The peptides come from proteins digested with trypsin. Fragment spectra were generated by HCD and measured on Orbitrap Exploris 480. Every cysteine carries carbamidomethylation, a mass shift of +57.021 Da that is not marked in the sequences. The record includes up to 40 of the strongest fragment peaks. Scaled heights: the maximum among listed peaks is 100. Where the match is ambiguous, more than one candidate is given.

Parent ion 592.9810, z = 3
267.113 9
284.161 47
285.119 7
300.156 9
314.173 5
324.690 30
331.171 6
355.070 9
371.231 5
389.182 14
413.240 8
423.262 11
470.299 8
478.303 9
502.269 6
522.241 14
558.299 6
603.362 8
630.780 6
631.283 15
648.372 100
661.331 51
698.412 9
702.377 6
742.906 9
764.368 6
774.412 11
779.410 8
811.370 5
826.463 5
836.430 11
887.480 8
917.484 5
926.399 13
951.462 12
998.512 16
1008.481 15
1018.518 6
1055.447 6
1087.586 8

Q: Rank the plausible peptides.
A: {"IKEVLDAGN[+0.9840]GMPQYLK": "99%"}

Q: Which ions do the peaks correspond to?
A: 300.156 internal LDA, 324.690 y5(2+), 371.231 b3, 389.182 internal PQY, 423.262 y3, 470.299 b4, 502.269 internal PQYL, 648.372 y5, 698.412 b6, 779.410 y6, 826.463 b8, 836.430 y7, 951.462 y8, 998.512 b10, 1008.481 y9

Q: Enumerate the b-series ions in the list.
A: b3, b4, b6, b8 and b10.

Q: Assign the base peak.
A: Ion y5 is the peak at m/z 648.372: the last 5 residues (PQYLK), charge 1+.

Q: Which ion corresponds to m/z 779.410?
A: m/z 779.410 corresponds to y6, i.e. the last 6 residues (MPQYLK), charge 1+.